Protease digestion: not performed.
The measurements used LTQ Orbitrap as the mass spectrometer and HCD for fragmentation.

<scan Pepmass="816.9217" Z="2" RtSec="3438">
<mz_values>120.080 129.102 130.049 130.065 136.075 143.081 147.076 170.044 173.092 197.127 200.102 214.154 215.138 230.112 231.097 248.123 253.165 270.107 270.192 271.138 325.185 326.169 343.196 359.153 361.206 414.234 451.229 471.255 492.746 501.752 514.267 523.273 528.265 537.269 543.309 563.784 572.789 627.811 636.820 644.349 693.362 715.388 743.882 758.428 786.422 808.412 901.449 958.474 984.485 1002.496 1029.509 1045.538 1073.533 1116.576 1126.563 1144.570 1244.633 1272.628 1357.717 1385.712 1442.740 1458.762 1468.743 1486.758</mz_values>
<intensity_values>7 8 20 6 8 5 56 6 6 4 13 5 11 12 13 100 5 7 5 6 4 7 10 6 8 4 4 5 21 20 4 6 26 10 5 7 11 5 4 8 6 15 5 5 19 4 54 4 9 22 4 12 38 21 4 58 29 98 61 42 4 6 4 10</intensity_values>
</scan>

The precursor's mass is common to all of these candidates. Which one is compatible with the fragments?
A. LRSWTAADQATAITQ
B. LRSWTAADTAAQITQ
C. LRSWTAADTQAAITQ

B

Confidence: 0.99
What each peak is: y1-17 at 130.049, internal AA at 143.081, y1 at 147.076, internal TA at 173.092, internal IT-18 at 197.127, internal AQ at 200.102, internal IT at 215.138, y2-18 at 230.112, y2-17 at 231.097, y2 at 248.123, b2-17 at 253.165, b2 at 270.192, internal AAQ at 271.138, y3-18 at 343.196, internal TAAD at 359.153, y3 at 361.206, internal AQIT at 414.234, b8^2 at 451.229, y4-18 at 471.255, b9-18^2 at 492.746, b9^2 at 501.752, b10-18^2 at 528.265, b10^2 at 537.269, b11-18^2 at 563.784, b11^2 at 572.789, b12-18^2 at 627.811, b12^2 at 636.820, b5 at 644.349, b13^2 at 693.362, b6 at 715.388, b14^2 at 743.882, a7 at 758.428, b7 at 786.422, parent-17^2 at 808.412, b8 at 901.449, b9-18 at 984.485, b9 at 1002.496, a10 at 1045.538, b10 at 1073.533, a11 at 1116.576, b11-18 at 1126.563, b11 at 1144.570, a12 at 1244.633, b12 at 1272.628, a13 at 1357.717, b13 at 1385.712, a14 at 1458.762, b14-18 at 1468.743, b14 at 1486.758